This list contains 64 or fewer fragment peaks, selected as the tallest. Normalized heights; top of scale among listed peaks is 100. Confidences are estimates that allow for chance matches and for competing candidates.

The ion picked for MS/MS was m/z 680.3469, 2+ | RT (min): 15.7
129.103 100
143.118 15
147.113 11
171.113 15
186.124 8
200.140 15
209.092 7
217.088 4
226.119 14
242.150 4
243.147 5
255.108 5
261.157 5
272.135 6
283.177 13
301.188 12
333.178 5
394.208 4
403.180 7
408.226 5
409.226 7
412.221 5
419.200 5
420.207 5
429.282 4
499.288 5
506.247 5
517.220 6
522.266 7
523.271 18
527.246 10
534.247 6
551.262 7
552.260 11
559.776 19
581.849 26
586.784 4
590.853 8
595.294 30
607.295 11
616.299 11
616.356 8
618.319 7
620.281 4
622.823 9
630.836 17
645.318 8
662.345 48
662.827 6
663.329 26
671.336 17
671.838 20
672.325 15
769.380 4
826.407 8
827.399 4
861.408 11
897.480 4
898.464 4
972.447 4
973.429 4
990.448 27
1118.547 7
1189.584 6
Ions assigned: 147.113 y1, 333.178 y3, 618.319 y5, 861.408 y7, 990.448 y8, 1118.547 y9, 559.776 y9(2+), 1189.584 y10, 595.294 y10(2+), 171.113 b2, 242.150 b3, 499.288 b5, 607.295 b11(2+), 129.103 y1-18, 972.447 y8-18, 973.429 y8-17, 551.262 y9-17(2+), 586.784 y10-17(2+), 143.118 a2, 671.336 prec-18(2+), 671.838 prec-17(2+)
Call: GLAKENEREGEK
Match confidence: 99%
Also possible: none in contention
Mods: none; Chemical formula: C55H94N18O22; Precursor mass error: +0.2 ppm; Intensity explained: 45%; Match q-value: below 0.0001; Source protein: Protein phosphatase 1 regulatory subunit 12A (Ppp1r12a, Q9DBR7); Residues: 812-823; Protein's organism: Mus musculus; Measured neutral mass: 1358.679 Da

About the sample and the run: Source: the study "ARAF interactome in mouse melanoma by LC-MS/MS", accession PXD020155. The sample was sourced from Mus musculus. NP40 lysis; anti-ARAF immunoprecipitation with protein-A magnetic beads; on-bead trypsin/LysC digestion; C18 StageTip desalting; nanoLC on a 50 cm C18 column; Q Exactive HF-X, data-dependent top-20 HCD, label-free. Recorded for this sample: strain: NRAS-mutated mouse melanoma cells; material: cultured melanoma cells; medium: HAM F-12 with 10% fetal bovine serum; extract: anti-ARAF immunoprecipitation, on-bead tryptic digest. Enzyme used for proteolysis: trypsin. Acquired on Q Exactive HF-X with HCD.